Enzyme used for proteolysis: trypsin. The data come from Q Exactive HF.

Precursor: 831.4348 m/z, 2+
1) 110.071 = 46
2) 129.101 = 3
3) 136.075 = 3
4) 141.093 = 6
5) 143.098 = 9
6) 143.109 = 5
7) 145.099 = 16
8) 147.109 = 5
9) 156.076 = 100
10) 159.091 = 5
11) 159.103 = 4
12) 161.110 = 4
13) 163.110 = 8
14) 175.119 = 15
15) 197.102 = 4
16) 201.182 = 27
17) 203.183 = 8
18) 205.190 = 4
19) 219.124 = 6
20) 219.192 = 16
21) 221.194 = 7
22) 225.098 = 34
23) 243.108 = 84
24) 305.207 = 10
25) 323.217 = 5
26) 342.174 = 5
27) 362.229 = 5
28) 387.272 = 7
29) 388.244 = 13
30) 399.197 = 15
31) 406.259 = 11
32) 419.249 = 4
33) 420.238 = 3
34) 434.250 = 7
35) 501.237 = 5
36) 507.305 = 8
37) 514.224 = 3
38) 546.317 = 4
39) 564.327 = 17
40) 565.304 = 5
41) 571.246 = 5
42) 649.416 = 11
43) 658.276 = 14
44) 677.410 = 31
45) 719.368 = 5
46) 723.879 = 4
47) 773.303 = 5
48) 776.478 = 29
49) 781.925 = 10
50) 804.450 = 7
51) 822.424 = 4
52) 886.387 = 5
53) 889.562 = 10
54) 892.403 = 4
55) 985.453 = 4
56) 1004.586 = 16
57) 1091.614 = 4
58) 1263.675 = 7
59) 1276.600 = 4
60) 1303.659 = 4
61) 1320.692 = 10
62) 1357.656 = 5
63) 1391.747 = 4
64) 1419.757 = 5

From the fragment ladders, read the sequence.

The neutral mass of the precursor (m/z 831.4348, 2+) is 1660.855 Da.

Stepping through the y ions from the C-terminus, beginning from water plus a proton (19.018):
y1 156.076: +137.058 = H
y2 243.108: +87.032 = S
y3 342.174: +99.066 = V
y4 399.197: +57.023 = G
y5 514.224: +115.027 = D
y6 571.246: +57.022 = G
y7 658.276: +87.030 = S
y8 773.303: +115.027 = D
y9 886.387: +113.084 = L/I
y10 985.453: +99.066 = V
What remains between the final y ion and the whole peptide (MH+)? 676.41 = an unassigned stretch

b ions read from the N-terminal end; the starting point is a proton (1.007):
b1 406.259: +405.252 = T with the terminal +304.21
b2 507.305: +101.046 = T
b3 564.327: +57.022 = G
b4 677.410: +113.083 = L/I
b5 776.478: +99.068 = V
b6 889.562: +113.084 = L/I
b7 1004.586: +115.024 = D
b8 1091.614: +87.028 = S
b10 1263.675: +172.061 = a gap that may be D + G (this step gives no order)
b11 1320.692: +57.017 = G
b12 1419.757: +99.065 = V
Taking water and the last b ion from MH+ leaves 224.09 = a gap that may be H + S (this step gives no order)

The peptide matched here is (itraq8)-TTGIVLDSGDGVSH; its mass is calculated as 1660.857 Da. Caveat: nothing in these steps tells L from I.

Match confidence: 0.99
Fragment matches:
110.071,imm H
156.076,y1
225.098,y2-18
243.108,y2
342.174,y3
399.197,y4
406.259,b1
507.305,b2
514.224,y5
546.317,b3-18
564.327,b3
571.246,y6
649.416,a4
658.276,y7
677.410,b4
773.303,y8
776.478,b5
822.424,precursor-18^2
886.387,y9
889.562,b6
985.453,y10
1004.586,b7
1091.614,b8
1263.675,b10
1320.692,b11
1419.757,b12